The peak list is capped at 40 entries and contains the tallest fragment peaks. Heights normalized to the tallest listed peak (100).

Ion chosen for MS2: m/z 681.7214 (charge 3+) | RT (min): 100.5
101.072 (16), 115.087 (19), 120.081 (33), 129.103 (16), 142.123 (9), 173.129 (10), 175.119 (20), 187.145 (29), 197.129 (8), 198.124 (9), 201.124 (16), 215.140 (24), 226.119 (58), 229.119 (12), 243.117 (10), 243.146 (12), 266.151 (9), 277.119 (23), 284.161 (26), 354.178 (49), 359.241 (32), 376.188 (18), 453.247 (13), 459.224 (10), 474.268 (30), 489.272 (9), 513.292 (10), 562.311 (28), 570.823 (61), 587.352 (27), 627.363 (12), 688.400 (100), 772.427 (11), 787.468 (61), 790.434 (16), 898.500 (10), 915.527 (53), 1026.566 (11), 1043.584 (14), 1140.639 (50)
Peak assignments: 101.072 = imm. Q | 120.081 = imm. F | 173.129 = int(SL-CO) | 175.119 = y1 | 187.145 = a2 | 197.129 = b2-H2O | 198.124 = int(PQ-CO) | 201.124 = int(SL) | 215.140 = b2 | 226.119 = int(PQ) | 229.119 = int(EV) | 277.119 = int(FE) | 284.161 = b3-H2O | 354.178 = int(PQQ) | 359.241 = y3 | 376.188 = int(FEV) | 453.247 = int(PQQV) | 474.268 = y4 | 489.272 = int(LFEV) | 513.292 = y9-H2O++ | 562.311 = y10-NH3++ | 570.823 = y10++ | 587.352 = y5 | 627.363 = y11++ | 688.400 = y6 | 772.427 = b7-H2O | 787.468 = y7 | 790.434 = b7 | 898.500 = y8-NH3 | 915.527 = y8 | 1026.566 = y9-NH3 | 1043.584 = y9 | 1140.639 = y10
Best hit: LTSLFEVLPQQVTIDAIR
Chance of being right: 0.99
Error: +0.6 ppm; Intensity explained: 91%; Bonds covered: 11 of 17; Protein's organism: Homo sapiens; Residues whose order the peaks leave open: L1-T2, S3-V7, A16-I17

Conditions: Source species: Homo sapiens. Conditions of this sample: material: kidney tissue; method: LC-MS/MS, Q Exactive HF. Fragmentation was done with HCD.